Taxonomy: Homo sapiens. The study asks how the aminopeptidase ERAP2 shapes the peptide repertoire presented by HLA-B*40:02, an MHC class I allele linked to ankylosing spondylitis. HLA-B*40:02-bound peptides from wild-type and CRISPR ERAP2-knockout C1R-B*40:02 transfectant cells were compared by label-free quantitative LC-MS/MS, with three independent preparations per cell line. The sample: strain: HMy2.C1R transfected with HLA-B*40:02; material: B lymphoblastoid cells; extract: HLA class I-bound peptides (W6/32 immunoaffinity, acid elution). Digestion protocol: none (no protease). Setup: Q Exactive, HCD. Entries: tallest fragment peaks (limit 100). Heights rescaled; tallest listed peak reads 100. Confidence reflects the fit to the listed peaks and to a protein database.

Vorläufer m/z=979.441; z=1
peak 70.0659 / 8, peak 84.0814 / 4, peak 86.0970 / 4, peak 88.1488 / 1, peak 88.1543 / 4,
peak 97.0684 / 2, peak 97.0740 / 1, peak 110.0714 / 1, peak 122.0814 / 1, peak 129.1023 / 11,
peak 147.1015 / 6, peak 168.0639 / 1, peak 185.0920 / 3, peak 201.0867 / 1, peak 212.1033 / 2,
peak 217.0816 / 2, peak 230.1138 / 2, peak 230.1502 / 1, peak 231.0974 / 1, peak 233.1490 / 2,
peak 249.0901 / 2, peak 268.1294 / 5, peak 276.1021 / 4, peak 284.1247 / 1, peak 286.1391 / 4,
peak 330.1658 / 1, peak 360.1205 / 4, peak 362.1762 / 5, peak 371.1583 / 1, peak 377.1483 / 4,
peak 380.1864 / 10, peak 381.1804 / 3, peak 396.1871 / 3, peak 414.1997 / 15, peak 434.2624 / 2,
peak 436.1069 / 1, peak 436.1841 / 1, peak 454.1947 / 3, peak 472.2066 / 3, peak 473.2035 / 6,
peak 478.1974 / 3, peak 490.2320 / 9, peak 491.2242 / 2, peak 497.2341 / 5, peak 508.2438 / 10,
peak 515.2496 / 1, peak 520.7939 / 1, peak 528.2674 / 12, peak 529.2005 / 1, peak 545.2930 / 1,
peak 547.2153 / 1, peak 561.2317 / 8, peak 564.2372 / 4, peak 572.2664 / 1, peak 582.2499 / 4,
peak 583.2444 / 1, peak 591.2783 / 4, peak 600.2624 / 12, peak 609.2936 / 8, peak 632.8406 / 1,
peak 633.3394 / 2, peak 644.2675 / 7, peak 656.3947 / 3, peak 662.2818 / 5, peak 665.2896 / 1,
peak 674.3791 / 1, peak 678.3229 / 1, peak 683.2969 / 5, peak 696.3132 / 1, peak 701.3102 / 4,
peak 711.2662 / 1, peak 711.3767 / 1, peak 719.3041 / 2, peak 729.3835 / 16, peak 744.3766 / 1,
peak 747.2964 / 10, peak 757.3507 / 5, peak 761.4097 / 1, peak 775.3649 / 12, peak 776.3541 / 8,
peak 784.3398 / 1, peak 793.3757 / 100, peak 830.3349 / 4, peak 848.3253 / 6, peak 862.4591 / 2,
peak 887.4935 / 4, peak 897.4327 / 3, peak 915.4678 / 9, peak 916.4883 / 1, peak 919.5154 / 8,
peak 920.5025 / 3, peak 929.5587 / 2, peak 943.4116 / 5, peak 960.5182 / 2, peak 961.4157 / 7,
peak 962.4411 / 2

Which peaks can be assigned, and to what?
y2: 233.1490
y3: 380.1864
y4: 508.2438
y5: 609.2936
y6: 696.3132
y7: 793.3757
b3: 284.1247
b4: 371.1583
b5: 472.2066
b6: 600.2624
b7: 747.2964
y3-H2O: 362.1762
y4-H2O: 490.2320
y4-NH3: 491.2242
y5-CH4SO: 545.2930
y5-H2O: 591.2783
y6-H2O: 678.3229
y7-CH4SO: 729.3835
y7-H2O: 775.3649
y7-NH3: 776.3541
b5-H2O: 454.1947
b6-H2O: 582.2499
b6-NH3: 583.2444
b7-CH4SO: 683.2969
b8-H2O: 830.3349
a6: 572.2664
a7: 719.3041
p-H2O: 961.4157
int. PS: 185.0920
int. TQ-H2O: 212.1033
int. TQ: 230.1138
int. M(ox)T: 249.0901
int. PST-H2O: 268.1294
int. QM(ox): 276.1021
int. PST: 286.1391
int. TQM(ox): 377.1483
int. PSTQ: 414.1997
int. TQM(ox)T: 478.1974
int. PSTQM(ox): 561.2317
int. PSTQM(ox)T: 662.2818
immonium P: 70.0659
immonium L/I: 86.0970

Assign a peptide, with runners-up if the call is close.
GEPSTQM(ox)TL (0.99)

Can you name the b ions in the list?
b3, b4, b5, b6 and b7.